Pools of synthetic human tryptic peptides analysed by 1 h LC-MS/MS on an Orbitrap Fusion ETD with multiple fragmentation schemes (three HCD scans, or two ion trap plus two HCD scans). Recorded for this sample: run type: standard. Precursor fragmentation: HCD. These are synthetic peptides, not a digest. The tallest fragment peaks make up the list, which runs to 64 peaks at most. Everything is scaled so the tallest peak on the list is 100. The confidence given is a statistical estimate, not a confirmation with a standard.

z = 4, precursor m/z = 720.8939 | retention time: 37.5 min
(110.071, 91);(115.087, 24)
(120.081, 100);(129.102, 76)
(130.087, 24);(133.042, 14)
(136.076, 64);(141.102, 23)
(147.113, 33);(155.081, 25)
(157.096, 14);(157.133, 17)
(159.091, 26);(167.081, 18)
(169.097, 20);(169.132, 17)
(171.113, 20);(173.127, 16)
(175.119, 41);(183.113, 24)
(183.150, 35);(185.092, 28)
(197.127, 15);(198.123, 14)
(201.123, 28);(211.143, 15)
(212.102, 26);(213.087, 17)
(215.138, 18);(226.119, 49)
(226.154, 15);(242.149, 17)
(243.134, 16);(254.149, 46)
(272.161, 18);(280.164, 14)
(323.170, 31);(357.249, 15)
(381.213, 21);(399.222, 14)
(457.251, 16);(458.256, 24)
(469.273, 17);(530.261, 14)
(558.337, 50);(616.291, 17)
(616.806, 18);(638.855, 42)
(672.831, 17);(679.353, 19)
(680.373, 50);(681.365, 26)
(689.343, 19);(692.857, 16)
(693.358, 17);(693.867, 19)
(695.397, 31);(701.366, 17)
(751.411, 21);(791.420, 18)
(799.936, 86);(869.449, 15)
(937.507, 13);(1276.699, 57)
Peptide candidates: {"LSALQPSLTAQTAPPQPLELEHPTRGK": 0.90}
Monoisotopic mass: 2879.5505 Da; Error: -1.4 ppm; Cleavages seen: 8 of 26
Annotated peaks: 110.071 H immonium | 799.936 y14(2+) | 129.102 y1-18 | 1276.699 y11 | 558.337 y5 | 254.149 b3-18 | 638.855 y11(2+) | 147.113 y1 | 323.170 internal PPQ | 695.397 y6 | 201.123 b2 | 130.087 y1-17 | 183.113 b2-18 | 751.411 y13(2+) | 272.161 b3 | 791.420 y14-17(2+) | 173.127 a2 | 399.222 internal PSLT